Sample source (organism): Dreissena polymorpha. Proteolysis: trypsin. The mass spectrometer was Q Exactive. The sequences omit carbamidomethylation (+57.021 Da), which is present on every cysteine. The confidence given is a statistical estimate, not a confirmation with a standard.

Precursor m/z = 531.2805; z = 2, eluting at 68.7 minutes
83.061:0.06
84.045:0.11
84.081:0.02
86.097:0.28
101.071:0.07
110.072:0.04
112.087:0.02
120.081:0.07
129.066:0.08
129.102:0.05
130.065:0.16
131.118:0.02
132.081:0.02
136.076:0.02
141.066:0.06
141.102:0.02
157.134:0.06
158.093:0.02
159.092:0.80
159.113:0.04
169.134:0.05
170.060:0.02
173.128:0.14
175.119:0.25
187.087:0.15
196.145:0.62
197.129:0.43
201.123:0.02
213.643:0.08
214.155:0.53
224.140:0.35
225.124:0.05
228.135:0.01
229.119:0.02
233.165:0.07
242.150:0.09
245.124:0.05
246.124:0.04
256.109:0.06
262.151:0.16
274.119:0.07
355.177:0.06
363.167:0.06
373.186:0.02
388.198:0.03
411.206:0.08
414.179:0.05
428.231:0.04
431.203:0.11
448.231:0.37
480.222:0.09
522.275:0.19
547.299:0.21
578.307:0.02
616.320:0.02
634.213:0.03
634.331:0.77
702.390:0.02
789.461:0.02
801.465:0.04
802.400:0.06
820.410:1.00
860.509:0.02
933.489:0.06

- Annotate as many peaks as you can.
  175.119 y1, 262.151 y2, 448.231 y3, 547.299 y4, 634.331 y5, 820.410 y6, 933.489 y7, 242.150 b2, 428.231 b3, 158.093 y1-NH3, 245.124 y2-NH3, 431.203 y3-NH3, 616.320 y5-H2O, 802.400 y6-H2O, 224.140 b2-H2O, 225.124 b2-NH3, 411.206 b3-NH3, 101.071 a1, 214.155 a2, 522.275 p-H2O++, 246.124 internal WS-CO, 256.109 internal WS-H2O, 274.119 internal WS, 355.177 internal WSV-H2O, 373.186 internal WSV, 84.045 immonium Q-NH3, 86.097 immonium L/I, 112.087 immonium R-NH3, 159.092 immonium W

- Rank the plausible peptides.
  QLWSVWSR - 99%